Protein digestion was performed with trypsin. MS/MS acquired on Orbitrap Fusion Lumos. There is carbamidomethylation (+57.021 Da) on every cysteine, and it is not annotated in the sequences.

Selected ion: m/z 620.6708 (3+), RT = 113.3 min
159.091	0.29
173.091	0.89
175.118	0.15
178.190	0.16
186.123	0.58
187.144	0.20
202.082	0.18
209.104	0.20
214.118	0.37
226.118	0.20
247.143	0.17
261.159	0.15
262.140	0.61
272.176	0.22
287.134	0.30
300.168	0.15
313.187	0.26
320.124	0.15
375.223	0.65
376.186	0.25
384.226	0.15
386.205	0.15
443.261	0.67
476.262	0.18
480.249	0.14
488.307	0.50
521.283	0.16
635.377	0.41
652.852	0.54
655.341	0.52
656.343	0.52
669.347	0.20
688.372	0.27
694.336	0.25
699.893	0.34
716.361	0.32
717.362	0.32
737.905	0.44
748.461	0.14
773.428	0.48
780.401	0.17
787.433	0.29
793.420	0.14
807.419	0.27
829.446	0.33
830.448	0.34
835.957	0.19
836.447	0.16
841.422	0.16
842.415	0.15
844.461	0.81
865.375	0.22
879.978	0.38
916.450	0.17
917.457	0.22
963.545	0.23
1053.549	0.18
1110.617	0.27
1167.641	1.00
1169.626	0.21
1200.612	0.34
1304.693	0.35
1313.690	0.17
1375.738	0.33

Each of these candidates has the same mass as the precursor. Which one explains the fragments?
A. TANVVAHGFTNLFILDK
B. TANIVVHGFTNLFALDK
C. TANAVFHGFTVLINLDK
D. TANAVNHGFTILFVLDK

Answer: A

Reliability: 0.99
Explained peaks: 173.091 -> b2, 186.123 -> internal NV-CO, 209.104 -> internal AH, 214.118 -> internal NV, 261.159 -> internal LF, 262.140 -> y2, 287.134 -> b3, 313.187 -> internal NVV, 375.223 -> y3, 384.226 -> internal ANVV, 386.205 -> b4, 488.307 -> y4, 635.377 -> y5, 652.852 -> y11++, 688.372 -> y12++, 737.905 -> y13++, 748.461 -> y6, 787.433 -> y14++, 835.957 -> y15-NH3++, 844.461 -> y15++, 879.978 -> y16++, 963.545 -> y8, 1110.617 -> y9, 1167.641 -> y10, 1304.693 -> y11, 1375.738 -> y12
Likely also present: DKFPEVIINFPDPAQK (3+, m/z 619.99): 443.261 -> y4, 655.341 -> y6, 716.361 -> b6, 829.446 -> b7, 916.450 -> y8